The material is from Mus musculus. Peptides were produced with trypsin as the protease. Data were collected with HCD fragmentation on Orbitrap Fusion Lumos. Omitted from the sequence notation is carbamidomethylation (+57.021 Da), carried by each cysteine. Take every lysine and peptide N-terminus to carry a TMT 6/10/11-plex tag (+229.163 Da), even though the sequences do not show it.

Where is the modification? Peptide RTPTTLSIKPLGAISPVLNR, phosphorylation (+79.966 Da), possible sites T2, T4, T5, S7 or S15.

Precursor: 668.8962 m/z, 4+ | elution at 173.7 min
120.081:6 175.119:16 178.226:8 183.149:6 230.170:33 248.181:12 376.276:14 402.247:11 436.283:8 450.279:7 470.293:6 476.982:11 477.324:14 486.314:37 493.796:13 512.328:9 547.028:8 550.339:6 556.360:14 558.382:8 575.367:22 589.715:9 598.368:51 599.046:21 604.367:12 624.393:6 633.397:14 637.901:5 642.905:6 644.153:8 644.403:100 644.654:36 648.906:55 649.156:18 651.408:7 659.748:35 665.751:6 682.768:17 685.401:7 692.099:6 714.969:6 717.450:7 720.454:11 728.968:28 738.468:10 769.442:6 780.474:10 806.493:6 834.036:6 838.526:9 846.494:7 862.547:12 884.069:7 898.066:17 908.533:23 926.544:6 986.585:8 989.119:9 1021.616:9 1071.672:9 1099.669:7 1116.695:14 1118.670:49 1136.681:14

The evidence from b9^3+ at 486.314, b12^3+ at 575.367 and b9^2+ at 728.968 fits S15 and not S7. The assignment to S15 agrees with b9^3+ at 486.314, b12^3+ at 575.367 and b9^2+ at 728.968, while the assignment to T5 does not. S15 accounts for b9^3+ at 486.314, b12^3+ at 575.367 and b9^2+ at 728.968, which T4 cannot do. The peptide is RTPTTLSIKPLGAIS(+79.97)PVLNR; the site is S15.

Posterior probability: 99%
Fragment assignments: y1 175.12, tag ion 230.17, y3 402.25, b6^2+ 450.28, b2-17 470.29, b9^3+ 486.31, b7^2+ 493.80, b8^2+ 550.34, b11^3+ 556.36, internal SIK 558.38, b12^3+ 575.37, y5 598.37, b13^3+ 599.05, precursor-98^4+ 644.40, precursor-98^4+ M+1 644.65, b9-17^2+ 720.45, b9^2+ 728.97, y12-98^2+ 738.47, b5-17 769.44, y7-98 780.47, b11^2+ 834.04, y14-98^2+ 838.53, b12^2+ 862.55, b13^2+ 898.07, y9-98 908.53, b7 986.59, b15-98^2+ 989.12, y10-98 1021.62, a8 1071.67, b8 1099.67, y11-98 1118.67